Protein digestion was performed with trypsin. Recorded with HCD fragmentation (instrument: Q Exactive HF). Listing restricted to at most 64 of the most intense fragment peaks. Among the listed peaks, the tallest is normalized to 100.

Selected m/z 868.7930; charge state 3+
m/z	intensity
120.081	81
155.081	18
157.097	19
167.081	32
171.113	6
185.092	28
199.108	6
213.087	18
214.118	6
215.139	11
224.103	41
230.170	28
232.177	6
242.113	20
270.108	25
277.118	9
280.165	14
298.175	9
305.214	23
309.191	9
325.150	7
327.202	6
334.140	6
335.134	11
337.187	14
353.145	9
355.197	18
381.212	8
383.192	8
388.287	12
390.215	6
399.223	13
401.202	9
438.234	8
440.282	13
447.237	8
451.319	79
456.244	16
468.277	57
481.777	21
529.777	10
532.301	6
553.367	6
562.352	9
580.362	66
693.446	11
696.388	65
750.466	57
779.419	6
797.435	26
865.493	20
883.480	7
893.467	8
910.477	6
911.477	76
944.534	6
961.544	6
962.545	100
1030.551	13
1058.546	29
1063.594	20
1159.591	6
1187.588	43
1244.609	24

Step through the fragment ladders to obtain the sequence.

Since the precursor at m/z 868.7930 has charge 3+, its neutral mass is 2603.357 Da.

y ions: C-terminus first, starting mass water plus a proton (19.018):
y1 451.319: +432.301 = K(+304.21)
y2 580.362: +129.043 = E
y3 693.446: +113.084 = L/I
y4 750.466: +57.020 = G
y5 865.493: +115.027 = D
y6 962.545: +97.052 = P
y7 1063.594: +101.049 = T
MH+ - last y ion: 1540.77 = an unread stretch

Starting from a proton (1.007), the b series reads from the N-terminus:
b1 468.277: +467.270 = Y with the terminal +304.21
b3 696.388: +228.111 = a gap that could be D + L/I, or E + V, or M + P
b4 797.435: +101.047 = T
b5 911.477: +114.042 = N
b6 1058.546: +147.069 = F
b7 1187.588: +129.042 = E
b8 1244.609: +57.021 = G

The complement of y 1063.594 lies 297.17 from b 1244.609: an unread stretch

Reading, N- to C-terminus: [+304.2071]-Y<228.111>TNFEG<297.17>TPDGLEK[+304.2071] (unresolved stretches are given as masses). Read L as L or I.

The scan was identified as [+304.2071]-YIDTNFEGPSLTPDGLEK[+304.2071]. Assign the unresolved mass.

ID accounts for the 228.111 gap (calc. 228.111).
PSL accounts for the 297.17 gap (calc. 297.169).
The whole peptide comes to 2603.362 Da, against 2603.357 measured.

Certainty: very high, 99%
Peaks accounted for: y1 451.319 | y2 580.362 | y3 693.446 | y4 750.466 | y5 865.493 | y6 962.545 | y6 2+ 481.777 | y7 1063.594 | y7 2+ 532.301 | b1 468.277 | b3 696.388 | b4 797.435 | b5 911.477 | b6 1058.546 | b7 1187.588 | b8 1244.609 | y2-H2O 562.352 | y6-H2O 944.534 | b4-H2O 779.419 | b5-H2O 893.467 | a1 440.282 | a2 553.367 | a5 883.480 | a6 1030.551 | a7 1159.591 | internal GP 155.081 | internal PS-CO 157.097 | internal PS-H2O 167.081 | internal GL 171.113 | internal PS 185.092 | internal TP 199.108 | internal PD 213.087 | internal LT 215.139 | internal GPS-H2O 224.103 | internal GPS 242.113 | internal PDG 270.108 | internal FE 277.118 | internal PSL-H2O 280.165 | internal PSL 298.175 | internal FEG 334.140 | internal GPSL 355.197 | internal PDGL 383.192 | internal PSLT 399.223 | imm F 120.081 | tag ion 305.214